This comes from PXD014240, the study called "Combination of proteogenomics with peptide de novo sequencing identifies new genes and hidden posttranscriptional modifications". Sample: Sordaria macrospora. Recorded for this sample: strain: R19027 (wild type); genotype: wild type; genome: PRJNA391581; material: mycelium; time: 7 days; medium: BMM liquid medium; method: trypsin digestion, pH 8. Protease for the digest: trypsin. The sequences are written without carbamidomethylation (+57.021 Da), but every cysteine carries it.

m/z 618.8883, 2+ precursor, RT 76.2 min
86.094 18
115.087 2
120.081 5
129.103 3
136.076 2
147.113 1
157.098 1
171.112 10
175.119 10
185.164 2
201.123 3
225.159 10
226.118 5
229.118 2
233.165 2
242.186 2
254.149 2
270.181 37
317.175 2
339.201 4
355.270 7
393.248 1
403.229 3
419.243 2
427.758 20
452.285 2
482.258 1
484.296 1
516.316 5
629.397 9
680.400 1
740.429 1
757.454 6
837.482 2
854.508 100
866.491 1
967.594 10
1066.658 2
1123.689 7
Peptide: IGVLPQLIIDR
Match probability: 99%
PTMs: none | Calculated mass: 1235.7602 Da | Share of listed intensity explained: 88% | Protein match: Citrate synthase (SMACR_02401, A0A8S8ZFM5) | Residues: 435-445 | Measured neutral mass: 1235.762 Da | Peptide ends: one end was not made by the enzyme | Residues the ladder does not order: I9-D10
Labelled peaks:
86.094 18 immonium L/I
115.087 2 none
120.081 5 none
129.103 3 internal GV-CO
136.076 2 none
147.113 1 none
157.098 1 internal GV
171.112 10 b2
175.119 10 y1
185.164 2 none
201.123 3 internal ID-CO
225.159 10 none
226.118 5 internal PQ
229.118 2 internal ID
233.165 2 none
242.186 2 a3
254.149 2 none
270.181 37 b3
317.175 2 none
339.201 4 internal LPQ
355.270 7 none
393.248 1 none
403.229 3 y3
419.243 2 y7-NH3 2+
427.758 20 y7 2+
452.285 2 internal LPQL
482.258 1 none
484.296 1 y8 2+
516.316 5 y4
629.397 9 y5
680.400 1 internal PQLIID
740.429 1 y6-NH3
757.454 6 y6
837.482 2 y7-NH3
854.508 100 y7
866.491 1 none
967.594 10 y8
1066.658 2 y9
1123.689 7 y10